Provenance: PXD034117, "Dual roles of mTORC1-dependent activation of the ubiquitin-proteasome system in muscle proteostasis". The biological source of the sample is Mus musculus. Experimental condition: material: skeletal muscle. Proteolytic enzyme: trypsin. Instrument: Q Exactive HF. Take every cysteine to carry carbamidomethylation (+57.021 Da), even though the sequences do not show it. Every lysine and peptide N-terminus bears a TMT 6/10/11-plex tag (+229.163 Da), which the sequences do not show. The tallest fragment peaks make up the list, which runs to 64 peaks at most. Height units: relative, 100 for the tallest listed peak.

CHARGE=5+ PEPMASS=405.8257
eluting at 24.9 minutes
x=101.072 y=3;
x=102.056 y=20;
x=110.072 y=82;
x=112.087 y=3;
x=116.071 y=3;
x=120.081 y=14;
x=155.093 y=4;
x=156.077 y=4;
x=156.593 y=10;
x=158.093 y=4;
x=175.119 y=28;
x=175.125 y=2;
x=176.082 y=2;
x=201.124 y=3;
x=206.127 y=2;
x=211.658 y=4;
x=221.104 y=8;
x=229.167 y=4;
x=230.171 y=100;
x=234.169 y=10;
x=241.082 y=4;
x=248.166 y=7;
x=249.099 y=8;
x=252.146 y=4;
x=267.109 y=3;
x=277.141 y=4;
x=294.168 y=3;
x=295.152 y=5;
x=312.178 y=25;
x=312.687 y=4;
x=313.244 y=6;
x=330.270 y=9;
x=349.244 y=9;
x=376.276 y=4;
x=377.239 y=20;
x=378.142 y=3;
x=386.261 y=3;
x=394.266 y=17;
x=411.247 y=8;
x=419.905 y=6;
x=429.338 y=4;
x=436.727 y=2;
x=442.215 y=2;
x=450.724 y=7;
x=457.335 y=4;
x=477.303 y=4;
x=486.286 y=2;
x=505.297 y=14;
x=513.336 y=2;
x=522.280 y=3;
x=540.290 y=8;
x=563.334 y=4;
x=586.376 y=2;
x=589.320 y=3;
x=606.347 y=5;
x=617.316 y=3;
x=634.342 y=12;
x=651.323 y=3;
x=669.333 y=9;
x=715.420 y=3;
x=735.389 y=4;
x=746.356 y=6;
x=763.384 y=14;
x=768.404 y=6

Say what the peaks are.
175.119 (y1), 312.178 (y2), 156.593 (y2++), 411.247 (y3), 206.127 (y3++), 540.290 (y4), 669.333 (y5), 768.404 (y6), 563.334 (y7++), 377.239 (b1), 505.297 (b2), 634.342 (b3), 763.384 (b4), 450.724 (b5++), 419.905 (b6+++), 158.093 (y1-NH3), 294.168 (y2-H2O), 295.152 (y2-NH3), 522.280 (y4-H2O), 651.323 (y5-H2O), 617.316 (b3-NH3), 746.356 (b4-NH3), 442.215 (b5-NH3++), 349.244 (a1), 477.303 (a2), 606.347 (a3), 735.389 (a4), 249.099 (int. EH-H2O), 267.109 (int. EH), 429.338 (int. KV-CO), 457.335 (int. KV), 586.376 (int. KVE), 715.420 (int. KVEE), 101.072 (Imm-Q), 102.056 (Imm-E), 110.072 (Imm-H), 112.087 (Imm-R-NH3), 120.081 (Imm-F), 230.171 (intact tag)

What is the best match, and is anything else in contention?
  FQEEHKVEEVHR	99%